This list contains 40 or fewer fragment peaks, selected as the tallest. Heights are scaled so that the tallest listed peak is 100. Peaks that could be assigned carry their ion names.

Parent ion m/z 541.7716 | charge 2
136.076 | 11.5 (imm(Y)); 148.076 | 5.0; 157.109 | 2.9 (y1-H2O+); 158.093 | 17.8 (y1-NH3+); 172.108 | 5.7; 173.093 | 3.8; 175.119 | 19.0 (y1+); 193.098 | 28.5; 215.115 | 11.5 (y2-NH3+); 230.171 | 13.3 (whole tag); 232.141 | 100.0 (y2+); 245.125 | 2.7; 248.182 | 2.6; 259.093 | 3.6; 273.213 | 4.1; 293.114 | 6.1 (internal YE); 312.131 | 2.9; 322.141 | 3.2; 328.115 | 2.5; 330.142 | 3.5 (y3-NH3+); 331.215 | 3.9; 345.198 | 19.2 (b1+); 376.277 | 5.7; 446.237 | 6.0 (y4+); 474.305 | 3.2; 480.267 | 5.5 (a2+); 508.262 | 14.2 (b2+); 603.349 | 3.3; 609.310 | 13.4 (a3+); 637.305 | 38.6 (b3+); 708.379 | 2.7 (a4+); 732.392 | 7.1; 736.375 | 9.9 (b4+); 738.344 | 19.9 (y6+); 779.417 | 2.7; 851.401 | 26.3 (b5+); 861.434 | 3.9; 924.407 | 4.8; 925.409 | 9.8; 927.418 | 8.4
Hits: {"[+229.1629]-DYEVDGR": "99%"}
PTMs: a TMT 6/10/11-plex tag on the N-terminus
Chemical formula: C43[13C]4H72N11[15N]O17
Theoretical neutral mass: 1081.5243 Da
Explained intensity: 74%
Bonds covered: 6 of 6
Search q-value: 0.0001
Stretches of unproven order: none

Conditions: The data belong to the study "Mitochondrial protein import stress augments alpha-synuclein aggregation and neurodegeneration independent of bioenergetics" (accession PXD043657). Organism of origin: Mus musculus. The sample: material: spinal cord, Triton X-100 insoluble fraction; extract: 0.5% Triton X-100 insoluble fraction. The protease here was trypsin. Spectra from Orbitrap Fusion Lumos.